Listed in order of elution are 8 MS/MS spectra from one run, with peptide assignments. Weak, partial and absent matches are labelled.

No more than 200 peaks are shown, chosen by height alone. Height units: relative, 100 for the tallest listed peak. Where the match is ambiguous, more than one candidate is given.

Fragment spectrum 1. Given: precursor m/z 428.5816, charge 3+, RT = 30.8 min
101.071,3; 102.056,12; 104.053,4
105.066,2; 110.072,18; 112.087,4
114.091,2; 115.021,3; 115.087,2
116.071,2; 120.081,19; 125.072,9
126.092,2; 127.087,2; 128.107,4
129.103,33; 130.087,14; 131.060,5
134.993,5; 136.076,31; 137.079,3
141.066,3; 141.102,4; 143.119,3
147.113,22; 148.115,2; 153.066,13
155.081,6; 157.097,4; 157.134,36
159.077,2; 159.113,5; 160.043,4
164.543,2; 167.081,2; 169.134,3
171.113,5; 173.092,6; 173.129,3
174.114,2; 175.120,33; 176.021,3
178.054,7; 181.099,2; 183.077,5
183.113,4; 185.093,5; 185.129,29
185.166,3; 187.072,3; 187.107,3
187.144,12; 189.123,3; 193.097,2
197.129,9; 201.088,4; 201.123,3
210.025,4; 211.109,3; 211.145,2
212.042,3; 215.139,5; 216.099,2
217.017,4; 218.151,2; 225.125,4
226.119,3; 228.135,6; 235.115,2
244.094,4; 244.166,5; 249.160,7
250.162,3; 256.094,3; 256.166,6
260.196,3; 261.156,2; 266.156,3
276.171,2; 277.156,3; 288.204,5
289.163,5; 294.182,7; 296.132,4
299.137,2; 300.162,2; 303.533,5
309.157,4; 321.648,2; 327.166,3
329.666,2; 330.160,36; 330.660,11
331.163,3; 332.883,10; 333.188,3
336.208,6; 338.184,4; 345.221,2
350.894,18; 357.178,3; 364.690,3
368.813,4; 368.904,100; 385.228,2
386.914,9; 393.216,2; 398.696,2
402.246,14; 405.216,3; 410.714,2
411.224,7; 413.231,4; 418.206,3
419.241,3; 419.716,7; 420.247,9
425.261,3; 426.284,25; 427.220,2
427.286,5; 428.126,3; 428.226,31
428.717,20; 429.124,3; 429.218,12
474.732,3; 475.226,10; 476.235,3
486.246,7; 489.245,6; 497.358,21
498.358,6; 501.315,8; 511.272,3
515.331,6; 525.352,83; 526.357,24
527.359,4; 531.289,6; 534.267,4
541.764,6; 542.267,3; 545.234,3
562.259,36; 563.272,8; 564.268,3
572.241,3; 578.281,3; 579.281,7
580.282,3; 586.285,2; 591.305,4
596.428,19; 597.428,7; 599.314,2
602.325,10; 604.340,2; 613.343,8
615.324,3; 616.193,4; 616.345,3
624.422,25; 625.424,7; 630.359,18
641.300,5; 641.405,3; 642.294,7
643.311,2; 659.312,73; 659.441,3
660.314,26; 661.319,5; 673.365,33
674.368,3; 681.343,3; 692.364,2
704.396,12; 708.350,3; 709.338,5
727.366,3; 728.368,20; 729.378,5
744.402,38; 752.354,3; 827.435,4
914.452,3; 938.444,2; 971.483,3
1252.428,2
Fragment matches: b5 525.352 | y6 659.312 | y6²⁺ 330.160 | y5 562.259 | y1 175.120 | y6 13C 660.314 | b4 426.284 | b6 624.422 | b5 13C 526.357 | a5 497.358 | a6 596.428 | b2-NH3²⁺ 120.081 | imm. E 102.056 | y6²⁺ 13C 330.660 | y4 475.226 | b6 13C 625.424 | a6 13C 597.428 | a5 13C 498.358 | y6-H2O 641.300 | y6 13C2 661.319 | b4 13C 427.286 | b5 13C2 527.359 | imm. R-NH3 112.087 | y5-NH3 545.234 | y6²⁺ 13C2 331.163 | y6-NH3²⁺ 321.648 | internal-PSN 299.137
Rank 1: RVVAVVPSNGER as its M+1 isotope
Assignment confidence: very high, 99%
Elemental formula: C54H95N19O17 | Calculated mass: 1281.7153 Da

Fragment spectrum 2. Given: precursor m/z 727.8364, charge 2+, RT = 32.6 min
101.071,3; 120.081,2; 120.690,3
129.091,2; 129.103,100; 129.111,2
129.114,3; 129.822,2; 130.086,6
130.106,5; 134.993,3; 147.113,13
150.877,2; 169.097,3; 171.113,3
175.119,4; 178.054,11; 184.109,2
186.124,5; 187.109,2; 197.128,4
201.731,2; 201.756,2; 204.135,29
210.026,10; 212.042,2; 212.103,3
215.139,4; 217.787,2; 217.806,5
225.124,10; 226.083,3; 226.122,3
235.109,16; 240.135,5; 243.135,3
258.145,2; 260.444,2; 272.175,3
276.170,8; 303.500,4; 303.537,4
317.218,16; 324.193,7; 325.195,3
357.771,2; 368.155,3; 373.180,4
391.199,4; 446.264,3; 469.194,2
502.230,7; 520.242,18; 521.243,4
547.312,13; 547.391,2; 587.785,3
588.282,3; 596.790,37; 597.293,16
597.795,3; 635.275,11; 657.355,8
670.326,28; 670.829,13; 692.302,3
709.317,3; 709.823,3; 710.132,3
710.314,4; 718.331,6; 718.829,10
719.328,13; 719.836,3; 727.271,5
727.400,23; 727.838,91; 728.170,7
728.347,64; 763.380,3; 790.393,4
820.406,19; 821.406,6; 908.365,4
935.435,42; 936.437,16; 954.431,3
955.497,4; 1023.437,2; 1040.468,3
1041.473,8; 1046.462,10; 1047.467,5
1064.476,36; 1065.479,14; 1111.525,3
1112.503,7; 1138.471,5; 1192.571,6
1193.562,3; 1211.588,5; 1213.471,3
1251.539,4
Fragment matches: y1-H2O 129.103 | parent²⁺ 727.838 | y9 935.435 | y11²⁺ 596.790 | y10 1064.476 | y2 204.135 | y12²⁺ 670.326 | y8 820.406 | b4 520.242 | y11²⁺ 13C 597.293 | a2 235.109 | y3 317.218 | y9 13C 936.437 | y10 13C 1065.479 | y12²⁺ 13C 670.829 | parent-NH3²⁺ 719.328 | y5 547.312 | y1 147.113 | b5 635.275 | parent-H2O²⁺ 718.829 | y10-H2O 1046.462 | internal-FK 276.170 | b4-H2O 502.230 | y8 13C 821.406 | y11 1192.571 | y1-NH3 130.086 | internal-KE-H2O 240.135 | y10-H2O 13C 1047.467 | y2-H2O 186.124 | b4 13C 521.243 | b8 908.365 | b11 1251.539 | b3 391.199 | internal-IG 171.113 | y11²⁺ 13C2 597.795 | y11-NH3²⁺ 588.282 | y7 763.380 | y11-H2O²⁺ 587.785 | internal-KE 258.145 | imm. F 120.081 | y2-NH3 187.109
Rank 1: DFKEDGTDSE(me)IGK
Assignment confidence: moderate, 75%

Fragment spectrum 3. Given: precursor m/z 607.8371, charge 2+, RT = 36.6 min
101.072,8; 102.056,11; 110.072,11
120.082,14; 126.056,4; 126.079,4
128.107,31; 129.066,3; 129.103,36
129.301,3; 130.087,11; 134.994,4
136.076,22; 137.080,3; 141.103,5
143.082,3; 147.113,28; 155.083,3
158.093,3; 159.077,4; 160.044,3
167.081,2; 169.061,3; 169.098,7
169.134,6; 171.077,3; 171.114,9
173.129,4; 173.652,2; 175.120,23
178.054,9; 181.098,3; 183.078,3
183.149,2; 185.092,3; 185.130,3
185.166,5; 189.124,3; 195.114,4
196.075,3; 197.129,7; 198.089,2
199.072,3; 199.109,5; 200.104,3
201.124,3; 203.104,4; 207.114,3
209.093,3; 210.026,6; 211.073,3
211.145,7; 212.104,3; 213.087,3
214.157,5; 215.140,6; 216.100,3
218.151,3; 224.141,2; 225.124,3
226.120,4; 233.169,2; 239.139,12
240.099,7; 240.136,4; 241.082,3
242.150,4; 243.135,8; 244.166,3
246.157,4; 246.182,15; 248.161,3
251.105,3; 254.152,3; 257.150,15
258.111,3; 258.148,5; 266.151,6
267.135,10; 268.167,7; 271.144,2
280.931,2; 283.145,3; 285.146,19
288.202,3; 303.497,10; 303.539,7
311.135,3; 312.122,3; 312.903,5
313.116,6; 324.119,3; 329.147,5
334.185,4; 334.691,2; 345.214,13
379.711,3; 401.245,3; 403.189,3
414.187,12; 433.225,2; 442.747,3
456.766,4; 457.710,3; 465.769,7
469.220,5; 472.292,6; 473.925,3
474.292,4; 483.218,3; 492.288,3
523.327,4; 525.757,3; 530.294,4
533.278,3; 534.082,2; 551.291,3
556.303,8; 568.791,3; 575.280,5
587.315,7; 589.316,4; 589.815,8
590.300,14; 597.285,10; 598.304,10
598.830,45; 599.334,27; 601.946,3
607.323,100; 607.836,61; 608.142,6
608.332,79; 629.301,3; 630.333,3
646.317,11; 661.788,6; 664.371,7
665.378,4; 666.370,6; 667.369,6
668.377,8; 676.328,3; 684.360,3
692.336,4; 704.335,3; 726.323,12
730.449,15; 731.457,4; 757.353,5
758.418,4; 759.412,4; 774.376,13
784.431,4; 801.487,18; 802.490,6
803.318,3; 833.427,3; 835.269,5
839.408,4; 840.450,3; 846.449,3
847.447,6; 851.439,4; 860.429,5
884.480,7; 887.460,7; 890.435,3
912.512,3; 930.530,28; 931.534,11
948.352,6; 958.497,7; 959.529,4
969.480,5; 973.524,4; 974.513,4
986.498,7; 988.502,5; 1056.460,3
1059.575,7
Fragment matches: parent²⁺ 13C 608.332 | parent²⁺ 607.836 | parent-H2O²⁺ 598.830 | y1-H2O 129.103 | a1 128.107 | y9 930.530 | y1 147.113 | parent-H2O²⁺ 13C 599.334 | b2 285.146 | y8 801.487 | a2 257.150 | y7 730.449 | y2 246.182 | b3 414.187 | y9 13C 931.534 | imm. E 102.056 | y1-NH3 130.087 | b2-H2O 267.135 | y9²⁺ 465.769 | internal-EAG-H2O 240.099 | y10 1059.575 | y8 13C 802.490 | internal-EAGA 329.147 | y10²⁺ 530.294 | y4 474.292 | y7 13C 731.457 | y9-H2O²⁺ 456.766 | b8 840.450 | y8²⁺ 401.245 | y9-H2O 912.512 | internal-AGA 200.104 | internal-EAG 258.111
Rank 1: (ac)-LEEAGAKVEVK
Assignment confidence: moderate, 80%

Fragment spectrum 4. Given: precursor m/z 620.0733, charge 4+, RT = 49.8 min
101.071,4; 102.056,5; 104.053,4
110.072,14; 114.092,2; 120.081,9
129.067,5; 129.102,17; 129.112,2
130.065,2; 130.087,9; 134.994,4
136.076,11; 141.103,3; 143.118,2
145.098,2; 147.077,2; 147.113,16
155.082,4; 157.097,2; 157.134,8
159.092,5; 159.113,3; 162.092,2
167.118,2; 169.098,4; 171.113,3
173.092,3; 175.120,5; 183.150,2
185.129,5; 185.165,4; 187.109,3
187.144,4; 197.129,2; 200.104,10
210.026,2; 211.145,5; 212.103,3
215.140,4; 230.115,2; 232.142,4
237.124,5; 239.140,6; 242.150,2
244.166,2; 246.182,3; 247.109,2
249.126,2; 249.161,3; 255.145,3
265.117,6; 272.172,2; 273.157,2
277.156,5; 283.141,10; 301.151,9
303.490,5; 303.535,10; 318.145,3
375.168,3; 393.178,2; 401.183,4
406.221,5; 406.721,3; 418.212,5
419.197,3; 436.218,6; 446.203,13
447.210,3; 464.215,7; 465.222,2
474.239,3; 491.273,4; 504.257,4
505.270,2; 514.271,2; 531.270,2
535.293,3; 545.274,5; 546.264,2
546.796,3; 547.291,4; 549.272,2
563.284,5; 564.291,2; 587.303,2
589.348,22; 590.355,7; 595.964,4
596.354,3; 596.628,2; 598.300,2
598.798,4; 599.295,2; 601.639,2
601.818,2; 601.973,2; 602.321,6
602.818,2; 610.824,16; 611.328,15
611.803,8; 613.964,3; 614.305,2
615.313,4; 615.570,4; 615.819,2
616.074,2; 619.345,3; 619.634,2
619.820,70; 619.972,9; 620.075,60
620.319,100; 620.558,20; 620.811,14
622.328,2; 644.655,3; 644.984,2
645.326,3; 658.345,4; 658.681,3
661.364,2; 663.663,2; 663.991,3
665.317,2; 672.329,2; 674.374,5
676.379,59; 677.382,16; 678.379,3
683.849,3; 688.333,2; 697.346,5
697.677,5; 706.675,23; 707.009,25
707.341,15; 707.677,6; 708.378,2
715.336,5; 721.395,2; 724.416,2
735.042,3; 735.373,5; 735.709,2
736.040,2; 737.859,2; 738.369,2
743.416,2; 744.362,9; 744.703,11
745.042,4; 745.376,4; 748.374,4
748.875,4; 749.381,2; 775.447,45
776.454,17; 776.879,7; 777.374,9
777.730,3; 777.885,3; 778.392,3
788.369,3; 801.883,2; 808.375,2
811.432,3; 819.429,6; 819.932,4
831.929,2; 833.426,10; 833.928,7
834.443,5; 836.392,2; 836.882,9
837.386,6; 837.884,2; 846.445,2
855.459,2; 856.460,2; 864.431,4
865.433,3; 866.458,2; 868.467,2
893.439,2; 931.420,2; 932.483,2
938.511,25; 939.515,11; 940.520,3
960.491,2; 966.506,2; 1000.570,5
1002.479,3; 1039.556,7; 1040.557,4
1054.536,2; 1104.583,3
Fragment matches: parent⁴⁺ 619.820 | parent⁴⁺ 13C 620.075 | b18³⁺ 13C 707.009 | b18³⁺ 706.675 | y1-H2O 129.102 | y1 147.113 | b18³⁺ 13C2 707.341 | imm. H 110.072 | b19³⁺ 13C 744.703 | imm. Y 136.076 | b14²⁺ 833.426 | imm. F 120.081 | y1-NH3 130.087 | b19³⁺ 744.362 | b13²⁺ 13C 777.374 | b13²⁺ 776.879 | b14²⁺ 13C 833.928 | b18³⁺ 13C3 707.677 | y7²⁺ 406.221 | y6 674.374 | imm. E 102.056 | b19³⁺ 13C2 745.042 | b19³⁺ 13C3 745.376 | b4 504.257 | y9²⁺ 491.273 | b12²⁺ 13C 748.875 | b12²⁺ 748.374 | b9²⁺ 598.798 | parent-NH3⁴⁺ 615.570 | y17³⁺ 658.345 | y17³⁺ 13C 658.681 | y7 811.432 | b16³⁺ 644.655 | y7²⁺ 13C 406.721 | y2 246.182 | b11²⁺ 683.849 | b16³⁺ 13C 644.984 | b9²⁺ 13C 599.295 | b15³⁺ 13C 601.973 | b12²⁺ 13C2 749.381 | b15³⁺ 601.639 | parent-NH3⁴⁺ 13C 615.819 | internal-YRFP 564.291 | b15-NH3²⁺ 893.439 | parent-NH3⁴⁺ 13C2 616.074 | imm. R 129.112 | b17³⁺ 663.663
Rank 1: ARFEYRFPELGEGLHEGEIVK as its M+1 isotope
Assignment confidence: very high, 99%
Elemental formula: C113H170N30O33 | Calculated mass: 2475.2547 Da

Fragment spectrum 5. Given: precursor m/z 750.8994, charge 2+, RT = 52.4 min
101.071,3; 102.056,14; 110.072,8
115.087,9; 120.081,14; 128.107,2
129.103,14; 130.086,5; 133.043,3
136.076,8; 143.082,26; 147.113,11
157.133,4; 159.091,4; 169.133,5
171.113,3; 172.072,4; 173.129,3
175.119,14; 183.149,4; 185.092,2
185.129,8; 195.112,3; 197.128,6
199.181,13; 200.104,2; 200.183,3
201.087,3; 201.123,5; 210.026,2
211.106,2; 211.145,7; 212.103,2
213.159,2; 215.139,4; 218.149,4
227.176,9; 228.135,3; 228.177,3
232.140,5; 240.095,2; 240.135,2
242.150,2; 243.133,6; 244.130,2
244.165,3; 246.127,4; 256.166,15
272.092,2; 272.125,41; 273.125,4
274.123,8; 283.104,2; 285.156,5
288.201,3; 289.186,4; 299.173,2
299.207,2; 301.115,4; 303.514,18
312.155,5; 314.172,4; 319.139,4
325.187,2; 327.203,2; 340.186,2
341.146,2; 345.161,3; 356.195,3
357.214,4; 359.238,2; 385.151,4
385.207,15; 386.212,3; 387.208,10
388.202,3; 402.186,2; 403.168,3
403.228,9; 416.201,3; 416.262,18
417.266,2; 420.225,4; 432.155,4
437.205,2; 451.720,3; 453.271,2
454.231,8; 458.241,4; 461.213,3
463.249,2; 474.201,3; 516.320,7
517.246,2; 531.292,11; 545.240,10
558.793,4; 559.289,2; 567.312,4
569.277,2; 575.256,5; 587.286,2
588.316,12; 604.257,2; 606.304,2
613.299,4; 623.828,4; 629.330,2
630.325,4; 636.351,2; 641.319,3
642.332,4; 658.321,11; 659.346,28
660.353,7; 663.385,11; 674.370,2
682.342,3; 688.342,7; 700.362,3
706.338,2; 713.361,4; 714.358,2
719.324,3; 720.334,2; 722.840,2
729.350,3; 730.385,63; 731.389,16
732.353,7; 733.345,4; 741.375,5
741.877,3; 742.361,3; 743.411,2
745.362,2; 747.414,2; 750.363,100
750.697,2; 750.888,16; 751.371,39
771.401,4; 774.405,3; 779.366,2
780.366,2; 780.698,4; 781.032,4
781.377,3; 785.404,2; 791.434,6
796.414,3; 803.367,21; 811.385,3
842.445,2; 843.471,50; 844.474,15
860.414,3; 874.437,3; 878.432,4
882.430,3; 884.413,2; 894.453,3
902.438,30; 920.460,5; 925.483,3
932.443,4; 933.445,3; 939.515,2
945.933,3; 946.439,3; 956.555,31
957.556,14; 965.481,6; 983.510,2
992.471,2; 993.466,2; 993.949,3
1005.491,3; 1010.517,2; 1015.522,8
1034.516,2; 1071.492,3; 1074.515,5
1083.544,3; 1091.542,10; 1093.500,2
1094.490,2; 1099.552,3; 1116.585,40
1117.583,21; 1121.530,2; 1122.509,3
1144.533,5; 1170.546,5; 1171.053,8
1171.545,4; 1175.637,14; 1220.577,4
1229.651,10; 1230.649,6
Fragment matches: y6 730.385 | b3 272.125 | y10 1116.585 | b2 143.082 | y10 13C 1117.583 | y6 13C 731.389 | b4 385.207 | y1 175.119 | imm. E 102.056 | y11 1229.651 | internal-CLVA 387.208 | a2 115.087 | y11 13C 1230.649 | y6-NH3 713.361 | internal-AEL 314.172 | b8 771.401 | b3 13C 273.125 | y10²⁺ 558.793 | a4 357.214 | y2 288.201 | imm. Q 101.071 | b9-NH3 882.430 | b4 13C 386.212 | b7 700.362 | y10-NH3 1099.552 | a3 244.130 | y6-NH3 13C 714.358 | internal-VAQ 299.173 | y3 359.238 | a8 743.411
Rank 1: AAELCLVAQDQAIR
Assignment confidence: low, 55%

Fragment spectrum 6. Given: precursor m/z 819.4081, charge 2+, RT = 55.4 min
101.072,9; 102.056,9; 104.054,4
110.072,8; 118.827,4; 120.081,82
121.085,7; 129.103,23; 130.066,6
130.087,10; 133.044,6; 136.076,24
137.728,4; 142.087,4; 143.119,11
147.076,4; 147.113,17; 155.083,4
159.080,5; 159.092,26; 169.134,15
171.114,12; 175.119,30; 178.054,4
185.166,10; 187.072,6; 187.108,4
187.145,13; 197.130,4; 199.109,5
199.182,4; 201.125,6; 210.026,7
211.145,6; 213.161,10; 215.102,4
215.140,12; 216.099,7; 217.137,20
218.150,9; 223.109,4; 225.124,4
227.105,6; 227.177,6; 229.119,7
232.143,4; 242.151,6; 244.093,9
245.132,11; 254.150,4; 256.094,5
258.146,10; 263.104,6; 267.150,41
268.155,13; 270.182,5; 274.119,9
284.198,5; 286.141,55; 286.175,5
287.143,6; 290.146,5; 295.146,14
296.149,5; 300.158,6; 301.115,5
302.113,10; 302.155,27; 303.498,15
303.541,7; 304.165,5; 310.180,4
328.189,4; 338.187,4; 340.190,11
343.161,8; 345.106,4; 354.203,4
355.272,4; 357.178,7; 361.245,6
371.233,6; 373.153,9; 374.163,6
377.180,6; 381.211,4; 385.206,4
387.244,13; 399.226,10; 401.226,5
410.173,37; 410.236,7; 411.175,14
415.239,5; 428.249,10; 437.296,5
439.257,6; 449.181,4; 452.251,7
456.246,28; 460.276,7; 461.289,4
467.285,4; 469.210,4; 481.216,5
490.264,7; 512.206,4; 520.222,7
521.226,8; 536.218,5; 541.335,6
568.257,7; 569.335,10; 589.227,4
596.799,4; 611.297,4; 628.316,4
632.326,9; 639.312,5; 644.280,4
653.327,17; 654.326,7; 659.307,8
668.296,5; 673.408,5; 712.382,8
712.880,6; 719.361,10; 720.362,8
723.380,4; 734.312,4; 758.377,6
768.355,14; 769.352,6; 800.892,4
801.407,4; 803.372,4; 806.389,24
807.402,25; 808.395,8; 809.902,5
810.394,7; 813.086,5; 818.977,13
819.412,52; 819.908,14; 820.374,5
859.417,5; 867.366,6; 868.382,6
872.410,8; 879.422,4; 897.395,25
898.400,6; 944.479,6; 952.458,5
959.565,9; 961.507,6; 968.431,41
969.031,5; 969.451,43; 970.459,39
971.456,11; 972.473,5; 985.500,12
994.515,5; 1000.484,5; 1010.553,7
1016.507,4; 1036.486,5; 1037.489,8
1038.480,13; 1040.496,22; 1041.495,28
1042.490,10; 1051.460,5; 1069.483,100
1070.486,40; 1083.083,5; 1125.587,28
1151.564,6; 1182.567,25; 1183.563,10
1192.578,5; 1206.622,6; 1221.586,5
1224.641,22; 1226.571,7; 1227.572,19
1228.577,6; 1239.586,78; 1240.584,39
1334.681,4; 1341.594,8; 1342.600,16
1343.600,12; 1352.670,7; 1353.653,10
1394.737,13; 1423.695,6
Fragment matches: -
Rank 1: no peptide assigned

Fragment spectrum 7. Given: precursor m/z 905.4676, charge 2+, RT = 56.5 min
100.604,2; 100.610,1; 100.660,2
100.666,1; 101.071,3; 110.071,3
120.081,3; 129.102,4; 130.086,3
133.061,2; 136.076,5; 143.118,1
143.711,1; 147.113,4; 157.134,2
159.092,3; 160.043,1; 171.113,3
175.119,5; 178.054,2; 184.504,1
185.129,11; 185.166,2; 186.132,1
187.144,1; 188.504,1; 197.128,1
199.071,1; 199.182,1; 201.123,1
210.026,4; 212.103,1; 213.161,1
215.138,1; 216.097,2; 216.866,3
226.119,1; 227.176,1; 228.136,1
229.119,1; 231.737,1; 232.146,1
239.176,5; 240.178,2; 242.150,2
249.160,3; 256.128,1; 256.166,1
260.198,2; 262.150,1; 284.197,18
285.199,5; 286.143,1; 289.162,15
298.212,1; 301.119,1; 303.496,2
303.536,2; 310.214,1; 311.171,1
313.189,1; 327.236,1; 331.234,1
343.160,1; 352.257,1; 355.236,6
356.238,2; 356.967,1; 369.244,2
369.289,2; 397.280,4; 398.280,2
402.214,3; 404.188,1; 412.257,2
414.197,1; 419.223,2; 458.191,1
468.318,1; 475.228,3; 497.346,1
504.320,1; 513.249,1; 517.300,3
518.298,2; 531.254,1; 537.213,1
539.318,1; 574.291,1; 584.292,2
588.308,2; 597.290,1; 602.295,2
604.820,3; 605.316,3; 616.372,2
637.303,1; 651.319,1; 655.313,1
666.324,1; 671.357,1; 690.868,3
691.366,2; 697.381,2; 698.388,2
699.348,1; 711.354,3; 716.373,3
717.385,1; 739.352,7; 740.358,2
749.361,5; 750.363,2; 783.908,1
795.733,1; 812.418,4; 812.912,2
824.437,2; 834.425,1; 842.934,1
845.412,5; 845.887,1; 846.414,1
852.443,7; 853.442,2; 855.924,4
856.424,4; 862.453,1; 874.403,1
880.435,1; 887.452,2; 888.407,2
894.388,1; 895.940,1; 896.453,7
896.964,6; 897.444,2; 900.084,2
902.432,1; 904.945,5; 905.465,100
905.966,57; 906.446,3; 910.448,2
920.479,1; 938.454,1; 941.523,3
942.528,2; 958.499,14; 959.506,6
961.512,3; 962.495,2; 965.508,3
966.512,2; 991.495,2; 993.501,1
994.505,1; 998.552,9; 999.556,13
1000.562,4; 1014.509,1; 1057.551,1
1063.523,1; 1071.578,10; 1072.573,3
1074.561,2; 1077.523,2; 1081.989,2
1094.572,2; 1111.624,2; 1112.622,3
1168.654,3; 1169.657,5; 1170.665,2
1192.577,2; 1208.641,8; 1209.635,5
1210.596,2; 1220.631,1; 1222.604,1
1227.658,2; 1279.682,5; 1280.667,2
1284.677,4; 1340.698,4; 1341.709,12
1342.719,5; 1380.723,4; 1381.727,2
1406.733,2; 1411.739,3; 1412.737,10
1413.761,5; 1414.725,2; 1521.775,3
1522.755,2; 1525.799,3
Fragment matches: -
Rank 1: none found

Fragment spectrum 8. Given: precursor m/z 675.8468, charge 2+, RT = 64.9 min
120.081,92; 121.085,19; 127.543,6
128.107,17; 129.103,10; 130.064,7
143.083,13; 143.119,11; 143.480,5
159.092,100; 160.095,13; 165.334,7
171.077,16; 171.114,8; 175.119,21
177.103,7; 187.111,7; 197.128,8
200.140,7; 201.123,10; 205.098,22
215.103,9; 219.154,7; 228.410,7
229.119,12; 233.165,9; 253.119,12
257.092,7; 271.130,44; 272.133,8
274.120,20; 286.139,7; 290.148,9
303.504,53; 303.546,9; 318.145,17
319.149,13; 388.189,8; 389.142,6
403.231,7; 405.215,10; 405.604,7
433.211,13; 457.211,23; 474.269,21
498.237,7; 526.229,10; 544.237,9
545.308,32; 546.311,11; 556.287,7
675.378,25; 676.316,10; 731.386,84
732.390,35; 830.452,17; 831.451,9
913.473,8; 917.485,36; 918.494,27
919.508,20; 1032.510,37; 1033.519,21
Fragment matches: imm. W 159.092 | imm. F 120.081 | y6 731.386 | y9 1032.510 | y8 917.485 | y6 13C 732.390 | y5 545.308 | y8 13C 918.494 | b2 205.098 | y9 13C 1033.519 | y1 175.119 | y4 474.269 | imm. F 13C 121.085 | y7 830.452 | imm. W 13C 160.095 | b4 433.211 | internal-AA 143.083 | internal-LD 229.119 | y5 13C 546.311 | internal-GL-CO 143.119 | internal-LD-CO 201.123 | a4 405.215 | y7 13C 831.451 | y2 290.148 | internal-GL 171.114 | internal-GLD 286.139 | a2 177.103 | y3 403.231
Rank 1: FGLDSVWAALDR as its M+1 isotope
Assignment confidence: very high, 99%
Elemental formula: C62H92N16O18 | Calculated mass: 1348.6776 Da

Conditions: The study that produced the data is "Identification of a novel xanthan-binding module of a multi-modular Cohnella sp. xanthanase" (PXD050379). The sample analysed here came from Cohnella sp. Recorded for this sample: strain: 56 VKM B-36720; genome: JAZDQE000000000; material: culture supernatant (secretome); extract: in-gel tryptic digest. Peptides were produced with trypsin as the protease. Instrument = Q Exactive HF; fragmentation = HCD.